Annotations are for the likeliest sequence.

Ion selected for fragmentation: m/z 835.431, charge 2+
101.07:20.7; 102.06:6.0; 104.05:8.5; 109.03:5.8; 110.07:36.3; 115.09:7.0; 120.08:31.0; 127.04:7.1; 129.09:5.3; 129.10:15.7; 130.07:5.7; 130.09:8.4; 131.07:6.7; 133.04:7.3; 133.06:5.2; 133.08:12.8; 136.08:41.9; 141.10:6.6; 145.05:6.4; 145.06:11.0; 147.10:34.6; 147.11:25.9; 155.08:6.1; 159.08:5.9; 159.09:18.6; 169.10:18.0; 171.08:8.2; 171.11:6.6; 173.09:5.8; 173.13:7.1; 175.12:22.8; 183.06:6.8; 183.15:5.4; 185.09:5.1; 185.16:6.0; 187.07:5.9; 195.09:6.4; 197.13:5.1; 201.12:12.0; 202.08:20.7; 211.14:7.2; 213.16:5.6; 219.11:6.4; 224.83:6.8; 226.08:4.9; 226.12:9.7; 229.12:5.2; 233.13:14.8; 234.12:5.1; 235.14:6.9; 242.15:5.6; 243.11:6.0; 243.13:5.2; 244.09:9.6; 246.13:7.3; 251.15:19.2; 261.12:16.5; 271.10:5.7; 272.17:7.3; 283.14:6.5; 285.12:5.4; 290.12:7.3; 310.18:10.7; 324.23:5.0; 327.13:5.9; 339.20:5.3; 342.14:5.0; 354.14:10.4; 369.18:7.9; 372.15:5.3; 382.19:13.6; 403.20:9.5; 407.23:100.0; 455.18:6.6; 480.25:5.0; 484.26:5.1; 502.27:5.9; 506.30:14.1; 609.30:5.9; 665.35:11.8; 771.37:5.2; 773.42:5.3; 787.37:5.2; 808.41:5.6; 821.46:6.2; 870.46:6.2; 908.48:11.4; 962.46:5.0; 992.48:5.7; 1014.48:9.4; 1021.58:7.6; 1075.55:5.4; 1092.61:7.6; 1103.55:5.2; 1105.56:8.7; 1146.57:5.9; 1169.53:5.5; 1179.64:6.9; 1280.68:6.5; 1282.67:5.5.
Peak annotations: 104.05 -> Imm-M; 129.10 -> y1-H2O; 130.09 -> y1-NH3; 136.08 -> Imm-Y; 145.06 -> b2; 147.11 -> y1; 202.08 -> b3; 271.10 -> b4-H2O; 290.12 -> internal-SAM; 310.18 -> y2; 372.15 -> b5-H2O; 403.20 -> internal-ISAM; 407.23 -> y3; 506.30 -> y4; 821.46 -> y7; 908.48 -> y8; 1021.58 -> y9; 1092.61 -> y10; 1179.64 -> y11; 1280.68 -> y12
Peptide: SGGSTTSAISAMLVPYK (prob. 99%)
Modified residues: none
Theoretical neutral mass: 1668.8393 Da
Intensity explained: 32%
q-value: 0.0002
Protein's organism: Chlamydomonas reinhardtii
Neutral mass: 1668.847 Da

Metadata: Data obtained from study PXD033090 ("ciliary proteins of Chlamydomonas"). The sample comes from Chlamydomonas reinhardtii. Conditions of this sample: strain: 21gr (CC-1690, mt+); genotype: wild type; material: cilia. Digested with trypsin. Run on Q Exactive HF, fragmented with HCD.